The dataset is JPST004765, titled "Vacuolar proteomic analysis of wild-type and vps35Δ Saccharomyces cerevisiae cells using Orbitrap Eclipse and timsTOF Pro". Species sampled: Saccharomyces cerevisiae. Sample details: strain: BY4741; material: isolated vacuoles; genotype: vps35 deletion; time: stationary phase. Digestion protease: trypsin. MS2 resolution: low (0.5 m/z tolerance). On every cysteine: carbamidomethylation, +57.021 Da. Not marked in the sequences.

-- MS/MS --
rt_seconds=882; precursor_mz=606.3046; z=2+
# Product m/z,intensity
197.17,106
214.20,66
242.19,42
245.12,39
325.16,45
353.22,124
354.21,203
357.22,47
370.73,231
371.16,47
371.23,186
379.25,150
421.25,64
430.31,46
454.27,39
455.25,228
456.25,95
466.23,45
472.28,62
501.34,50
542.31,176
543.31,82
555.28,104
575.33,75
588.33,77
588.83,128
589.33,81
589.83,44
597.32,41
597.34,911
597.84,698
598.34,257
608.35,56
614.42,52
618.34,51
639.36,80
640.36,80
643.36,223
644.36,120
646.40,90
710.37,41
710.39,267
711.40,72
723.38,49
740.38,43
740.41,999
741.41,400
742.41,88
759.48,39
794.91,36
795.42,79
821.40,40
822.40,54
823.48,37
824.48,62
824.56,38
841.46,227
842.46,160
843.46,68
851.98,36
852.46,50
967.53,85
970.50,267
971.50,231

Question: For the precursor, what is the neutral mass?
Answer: By the relation M = (m/z − 1.00728) × 2, M is 1210.595 Da.

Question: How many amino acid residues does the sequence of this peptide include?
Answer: The peptide is 10 residues long.

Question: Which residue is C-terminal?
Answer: The residue is arginine (R).

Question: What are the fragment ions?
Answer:
379.25 y(3)
542.31 y(4)
643.36 y(5)
740.41 y(6)
370.73 y(6)²⁺
841.46 y(7)
421.25 y(7)²⁺
970.50 y(8)
242.19 b(2)
371.23 b(3)
472.28 b(4)
723.38 y(6)-NH3
824.48 y(7)-NH3
353.22 b(3)-H2O
354.21 b(3)-NH3
454.27 b(4)-H2O
455.25 b(4)-NH3
214.20 a(2)
597.34 precursor-H2O²⁺
456.25 b(4)-NH3 iso1
543.31 y(4) iso1
644.36 y(5) iso1
741.41 y(6) iso1

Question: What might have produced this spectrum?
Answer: QLETPTYGFR (99%)

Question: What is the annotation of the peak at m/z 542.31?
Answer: Peak m/z 542.31 -> y(4): the last 4 residues (YGFR), charge 1+.